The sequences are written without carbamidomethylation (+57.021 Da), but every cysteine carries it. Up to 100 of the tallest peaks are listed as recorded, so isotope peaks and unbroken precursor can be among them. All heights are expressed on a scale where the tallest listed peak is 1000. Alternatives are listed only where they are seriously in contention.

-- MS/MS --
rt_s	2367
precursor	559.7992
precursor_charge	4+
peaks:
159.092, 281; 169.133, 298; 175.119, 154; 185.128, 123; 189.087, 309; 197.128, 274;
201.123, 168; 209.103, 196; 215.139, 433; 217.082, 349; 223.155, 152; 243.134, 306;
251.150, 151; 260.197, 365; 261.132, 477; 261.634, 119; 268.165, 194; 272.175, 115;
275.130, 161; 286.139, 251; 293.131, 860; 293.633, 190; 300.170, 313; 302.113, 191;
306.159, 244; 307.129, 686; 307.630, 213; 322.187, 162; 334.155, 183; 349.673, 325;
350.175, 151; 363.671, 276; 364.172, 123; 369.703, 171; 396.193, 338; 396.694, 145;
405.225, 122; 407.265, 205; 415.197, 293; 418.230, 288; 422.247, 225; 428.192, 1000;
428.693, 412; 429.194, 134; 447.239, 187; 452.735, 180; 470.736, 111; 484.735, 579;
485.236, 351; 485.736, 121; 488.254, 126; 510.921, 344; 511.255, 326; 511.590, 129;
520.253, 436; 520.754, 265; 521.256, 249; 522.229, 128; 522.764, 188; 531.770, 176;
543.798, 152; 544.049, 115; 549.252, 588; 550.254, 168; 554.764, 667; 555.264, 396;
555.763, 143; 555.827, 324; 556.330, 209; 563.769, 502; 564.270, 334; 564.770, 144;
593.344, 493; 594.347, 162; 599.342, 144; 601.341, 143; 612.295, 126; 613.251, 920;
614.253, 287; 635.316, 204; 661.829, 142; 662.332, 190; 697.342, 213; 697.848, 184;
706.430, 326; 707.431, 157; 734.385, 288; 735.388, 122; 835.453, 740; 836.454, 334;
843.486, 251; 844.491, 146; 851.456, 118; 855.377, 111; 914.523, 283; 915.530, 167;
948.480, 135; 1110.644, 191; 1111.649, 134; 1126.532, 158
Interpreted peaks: 260.197 is y2 +LK, 407.265 is y3 +F, 593.344 is y4 +W, 706.430 is y5 +I, 843.486 is y6 +H, 422.247 is y6^2, 914.523 is y7 +A, 1110.644 is y9 +PV, 555.827 is y9^2, 599.342 is y10^2 +S, 613.251 is b5, 307.129 is b5^2, 363.671 is b6^2 +I, 855.377 is b7 +E, 428.192 is b7^2, 484.735 is b8^2 +L, 520.253 is b9^2 +A, 1126.532 is b10 +S, 563.769 is b10^2, 612.295 is b11^2 +P, 661.829 is b12^2 +V, 697.342 is b13^2 +A, 510.921 is b14^3 +H, 549.252 is b5-64, 662.332 is b6-64, 554.764 is b10-18^2, 543.798 is precursor-64^4, 169.133 is int(PV-28), 185.128 is int(LA), 197.128 is int(PV), 209.103 is int(AH), 215.139 is int(IE-28), 223.155 is int(HI-28), 243.134 is int(IE), 251.150 is int(HI), 268.165 is int(PVA), 272.175 is int(IW-28), 300.170 is int(IW), 322.187 is int(AHI), 334.155 is int(WF), 405.225 is int(PVAH), 447.239 is int(IWF), 159.092 is Imm-W, 307.630 is b5^2+i, 364.172 is b6^2+i, 428.693 is b7^2+i, 429.194 is b7^2+2i, 485.236 is b8^2+i, 485.736 is b8^2+2i, 511.255 is b14^3+i, 511.590 is b14^3+2i, 520.754 is b9^2+i, 521.256 is b9^2+2i, 544.049 is precursor-64^4+i, 550.254 is b5-64+i, 555.264 is b10-18^2+i, 555.763 is b10-18^2+2i, 556.330 is y9^2+i, 564.270 is b10^2+i, 564.770 is b10^2+2i, 594.347 is y4+i, 614.253 is b5+i, 697.848 is b13^2+i, 707.431 is y5+i, 844.491 is y6+i, 915.530 is y7+i, 1111.649 is y9+i
Proposed peptide: DRM(ox)GHIELASPVAHIWFLK
ID confidence: 99%
Mods: oxidation on M3
Chemical formula: C103H158N28O26S
Monoisotopic mass: 2235.1623 Da
Error: +2.4 ppm
Order not fixed by the main ion series: D1-H5, L18-K19
Likely co-fragmented peptide: GIDVVLSEMR (2+), giving 175.119 is y1, 286.139 is b3, 306.159 is y2, 635.316 is y5, 734.385 is y6, 948.480 is y8

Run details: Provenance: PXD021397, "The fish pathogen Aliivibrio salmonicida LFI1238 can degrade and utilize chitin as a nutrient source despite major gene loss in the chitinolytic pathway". This one is from Aliivibrio salmonicida LFI1238. The study tests whether the fish pathogen Aliivibrio salmonicida LFI1238 can degrade and use chitin despite gene decay in its chitinolytic pathway. Proteomics was done on cultures grown on beta-chitin as the sole carbon source, split into supernatant, cell pellet and substrate-bound fractions, to detect the chitinase and lytic polysaccharide monooxygenases. Recorded for this sample: strain: LFI1238; medium: minimal medium with 1% beta-chitin as sole carbon source; time: mid-exponential phase. Digestion of the proteins employed trypsin. How were the spectra acquired? On Q Exactive, using HCD.